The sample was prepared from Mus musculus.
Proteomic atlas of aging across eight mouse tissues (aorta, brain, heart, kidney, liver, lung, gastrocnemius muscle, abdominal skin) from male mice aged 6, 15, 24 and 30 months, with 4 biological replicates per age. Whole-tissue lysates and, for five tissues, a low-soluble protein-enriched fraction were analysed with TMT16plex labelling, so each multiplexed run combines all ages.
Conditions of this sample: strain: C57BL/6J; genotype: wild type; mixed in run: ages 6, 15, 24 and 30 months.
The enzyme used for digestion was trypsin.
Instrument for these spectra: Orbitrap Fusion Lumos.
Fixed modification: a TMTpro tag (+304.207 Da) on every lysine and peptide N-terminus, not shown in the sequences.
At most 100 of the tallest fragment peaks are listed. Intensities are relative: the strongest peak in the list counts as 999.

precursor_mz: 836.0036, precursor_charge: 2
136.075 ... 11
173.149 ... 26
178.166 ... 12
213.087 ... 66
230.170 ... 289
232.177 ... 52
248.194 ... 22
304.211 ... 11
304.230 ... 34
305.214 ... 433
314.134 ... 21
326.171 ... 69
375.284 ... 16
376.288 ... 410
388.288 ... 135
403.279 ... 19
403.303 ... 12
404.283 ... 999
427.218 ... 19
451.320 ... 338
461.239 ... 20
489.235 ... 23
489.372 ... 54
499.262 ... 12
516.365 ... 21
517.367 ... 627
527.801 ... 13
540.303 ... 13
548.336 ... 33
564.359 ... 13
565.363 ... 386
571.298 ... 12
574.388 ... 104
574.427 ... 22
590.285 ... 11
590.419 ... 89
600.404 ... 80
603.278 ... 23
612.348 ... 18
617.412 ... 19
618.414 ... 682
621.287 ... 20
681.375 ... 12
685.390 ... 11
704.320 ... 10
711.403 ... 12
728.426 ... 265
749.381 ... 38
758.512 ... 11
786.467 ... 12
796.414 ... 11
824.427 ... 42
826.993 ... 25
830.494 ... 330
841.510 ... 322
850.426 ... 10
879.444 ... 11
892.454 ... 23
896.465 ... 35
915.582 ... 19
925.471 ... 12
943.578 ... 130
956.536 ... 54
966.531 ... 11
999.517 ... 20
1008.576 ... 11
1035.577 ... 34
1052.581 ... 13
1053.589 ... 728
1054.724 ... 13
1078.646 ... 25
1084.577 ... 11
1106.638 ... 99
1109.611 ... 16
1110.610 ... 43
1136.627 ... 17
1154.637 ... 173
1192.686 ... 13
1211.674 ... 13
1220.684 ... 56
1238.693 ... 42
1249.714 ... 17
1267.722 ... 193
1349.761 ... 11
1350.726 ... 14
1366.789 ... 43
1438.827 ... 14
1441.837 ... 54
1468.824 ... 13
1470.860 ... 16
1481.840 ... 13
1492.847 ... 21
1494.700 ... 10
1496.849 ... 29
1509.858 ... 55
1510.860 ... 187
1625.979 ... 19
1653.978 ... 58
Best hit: VLTPDLYNK
Est. probability: 99%
Also possible: none found
Mods: only the fixed ones | Chemical formula: C65[13C]14H129N13[15N]4O21 | Error: +1.6 ppm | Explained intensity: 78% | Cleavages seen: 8 of 8 | Taxon: Mus musculus | Stretches of unproven order: none
Peak labels:
136.075: immonium Y
213.087: int(PD)
305.214: intact tag
314.134: int(TPD)
326.171: int(PDL)
376.288: a1
404.283: b1
427.218: int(LTPD)
451.320: y1
489.235: int(PDLY)
489.372: a2
517.367: b2
548.336: y2-NH3
565.363: y2
590.419: a3
600.404: b3-H2O
603.278: int(PDLYN)
618.414: b3
711.403: y3-NH3
728.426: y3
826.993: prec-H2O++
830.494: b5
841.510: y4
915.582: a6
943.578: b6
956.536: y5
1035.577: y6-H2O
1053.589: y6
1078.646: a7
1106.638: b7
1136.627: y7-H2O
1154.637: y7
1192.686: a8
1220.684: b8
1249.714: y8-H2O
1267.722: y8